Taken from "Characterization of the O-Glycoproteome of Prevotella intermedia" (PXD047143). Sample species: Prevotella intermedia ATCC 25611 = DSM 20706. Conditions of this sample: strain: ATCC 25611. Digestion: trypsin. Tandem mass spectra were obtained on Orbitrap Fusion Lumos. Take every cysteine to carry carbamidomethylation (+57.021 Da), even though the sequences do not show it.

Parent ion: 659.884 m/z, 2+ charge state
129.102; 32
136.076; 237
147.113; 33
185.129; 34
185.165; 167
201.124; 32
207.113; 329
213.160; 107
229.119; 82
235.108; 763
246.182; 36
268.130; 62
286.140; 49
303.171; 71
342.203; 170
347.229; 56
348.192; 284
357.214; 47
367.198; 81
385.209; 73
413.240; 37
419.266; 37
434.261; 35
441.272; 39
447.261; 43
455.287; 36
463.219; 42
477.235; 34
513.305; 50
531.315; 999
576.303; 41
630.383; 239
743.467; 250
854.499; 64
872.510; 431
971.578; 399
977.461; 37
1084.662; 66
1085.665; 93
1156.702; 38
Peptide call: YAIVELVPSTVK, toss-up / YAIVEIVPSTVK, toss-up
Assigned peaks (best match): y5 531.315, b2 235.108, y8 872.510, y9 971.578, a2 207.113, b3 348.192, y7 743.467, y6 630.383, immonium Y 136.076, internal-IVE 342.203, internal-IV-CO 185.165, internal-IV 213.160, internal-VE 229.119, internal-VPST 385.209, y10 1084.662, y8-H2O 854.499, internal-PST-H2O 268.130, y3 347.229, y5-H2O 513.305, internal-PST 286.140, b4 447.261, b5 576.303, internal-VELV 441.272, internal-AIVE 413.240, a4 419.266, y2 246.182, internal-IVEL 455.287, y4 434.261, internal-AI 185.129, y1 147.113, internal-TV 201.124, y1-H2O 129.102